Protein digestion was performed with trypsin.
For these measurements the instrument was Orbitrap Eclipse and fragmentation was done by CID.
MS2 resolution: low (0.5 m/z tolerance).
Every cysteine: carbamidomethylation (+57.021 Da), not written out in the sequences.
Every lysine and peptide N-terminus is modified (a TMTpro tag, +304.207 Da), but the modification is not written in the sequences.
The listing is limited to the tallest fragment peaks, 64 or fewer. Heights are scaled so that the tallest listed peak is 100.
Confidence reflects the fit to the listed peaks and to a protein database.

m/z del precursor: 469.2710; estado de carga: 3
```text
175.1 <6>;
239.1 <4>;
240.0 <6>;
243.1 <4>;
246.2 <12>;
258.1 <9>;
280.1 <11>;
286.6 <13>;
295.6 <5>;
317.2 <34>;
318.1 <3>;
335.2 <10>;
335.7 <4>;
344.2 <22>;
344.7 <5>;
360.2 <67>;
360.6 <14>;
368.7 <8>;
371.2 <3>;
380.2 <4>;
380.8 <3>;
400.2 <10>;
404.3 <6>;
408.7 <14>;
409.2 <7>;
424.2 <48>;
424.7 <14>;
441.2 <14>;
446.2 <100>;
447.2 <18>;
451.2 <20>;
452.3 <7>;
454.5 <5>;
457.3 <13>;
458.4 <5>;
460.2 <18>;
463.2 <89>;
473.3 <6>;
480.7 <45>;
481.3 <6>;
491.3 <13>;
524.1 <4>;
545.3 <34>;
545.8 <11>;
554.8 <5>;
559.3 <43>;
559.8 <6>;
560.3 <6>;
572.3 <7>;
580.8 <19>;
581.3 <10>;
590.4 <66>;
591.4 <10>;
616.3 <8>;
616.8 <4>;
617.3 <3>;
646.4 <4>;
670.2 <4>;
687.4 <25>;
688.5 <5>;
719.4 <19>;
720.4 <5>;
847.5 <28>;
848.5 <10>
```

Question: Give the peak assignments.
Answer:
- 175.1: y1 +R
- 246.2: y2 +A
- 317.2: y3 +A
- 446.2: y4 +E
- 559.3: y5 +L
- 280.1: y5 2+
- 687.4: y6 +Q
- 344.2: y6 2+
- 408.7: y7 2+ +E
- 404.3: b1 +V
- 491.3: b2 +S
- 590.4: b3 +V
- 719.4: b4 +E
- 360.2: b4 2+
- 847.5: b5 +Q
- 424.2: b5 2+
- 480.7: b6 2+ +L
- 545.3: b7 2+ +E
- 580.8: b8 2+ +A
- 616.3: b9 2+ +A
- 335.2: y6-H2O 2+
- 473.3: b2-H2O
- 447.2: y4 13C
- 591.4: b3 13C
- 688.5: y6 13C
- 720.4: b4 13C
- 848.5: b5 13C

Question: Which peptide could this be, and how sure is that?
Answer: VSVEQLEAAR
Estimated probability: 0.99
Could also be: n/a

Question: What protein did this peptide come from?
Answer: Aminotransferase (KY5_4777c, A0A291QEE0), residues 173 to 182 (other genes whose proteins hold it: 1).